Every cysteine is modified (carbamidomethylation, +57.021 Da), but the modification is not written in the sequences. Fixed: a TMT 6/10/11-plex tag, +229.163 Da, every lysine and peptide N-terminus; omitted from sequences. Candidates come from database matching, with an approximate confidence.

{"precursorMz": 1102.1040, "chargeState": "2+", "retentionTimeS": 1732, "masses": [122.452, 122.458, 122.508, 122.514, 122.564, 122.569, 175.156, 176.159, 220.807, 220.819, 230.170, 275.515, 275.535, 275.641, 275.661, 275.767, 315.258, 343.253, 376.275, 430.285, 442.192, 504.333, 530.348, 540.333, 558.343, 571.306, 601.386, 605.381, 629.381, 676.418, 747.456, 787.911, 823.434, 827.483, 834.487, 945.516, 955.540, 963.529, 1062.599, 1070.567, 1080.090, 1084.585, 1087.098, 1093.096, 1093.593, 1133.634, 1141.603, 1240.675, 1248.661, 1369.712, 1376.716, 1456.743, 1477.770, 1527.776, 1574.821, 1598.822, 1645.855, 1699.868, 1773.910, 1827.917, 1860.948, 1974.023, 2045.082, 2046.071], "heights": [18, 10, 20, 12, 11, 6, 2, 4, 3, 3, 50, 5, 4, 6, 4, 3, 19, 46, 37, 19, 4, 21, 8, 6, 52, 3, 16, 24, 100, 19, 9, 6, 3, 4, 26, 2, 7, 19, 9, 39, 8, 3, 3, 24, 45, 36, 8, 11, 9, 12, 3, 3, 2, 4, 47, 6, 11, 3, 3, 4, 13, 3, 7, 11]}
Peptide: ISQAPTQDAVESAATQK
Match confidence: 0.99
Alternative assignments: n/a
Modified residues: only the fixed ones
Chemical formula: C88[13C]8H161N23[15N]2O33
Precursor error: +1.7 ppm
Cleavages seen: 16 of 16
Precursor neutral mass: 2202.193 Da
Fragment ions:
  376.275 y1 +K
  504.333 y2 +Q
  605.381 y3 +T
  676.418 y4 +A
  747.456 y5 +A
  834.487 y6 +S
  963.529 y7 +E
  1062.599 y8 +V
  1133.634 y9 +A
  1248.661 y10 +D
  1376.716 y11 +Q
  1477.770 y12 +T
  1574.821 y13 +P
  787.911 y13^2
  1645.855 y14 +A
  823.434 y14^2
  1773.910 y15 +Q
  1860.948 y16 +S
  343.253 b1 +I
  430.285 b2 +S
  558.343 b3 +Q
  629.381 b4 +A
  827.483 b6 +PT
  955.540 b7 +Q
  1070.567 b8 +D
  1141.603 b9 +A
  1240.675 b10 +V
  1369.712 b11 +E
  1456.743 b12 +S
  1527.776 b13 +A
  1598.822 b14 +A
  1699.868 b15 +T
  1827.917 b16 +Q
  945.516 y7-18
  540.333 b3-18
  315.258 a1
  530.348 a3
  601.386 a4
  1093.096 precursor-18^2
  1093.593 precursor-17^2
  442.192 internal-PTQD
  230.170 cleaved tag

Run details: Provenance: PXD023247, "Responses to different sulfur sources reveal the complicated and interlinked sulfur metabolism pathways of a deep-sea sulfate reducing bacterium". The sample analysed here came from Oceanidesulfovibrio marinus. Experimental condition: run type: fraction series; strain: CS1; material: cells. Digestion of the proteins employed trypsin. Acquired on Q Exactive Plus with HCD.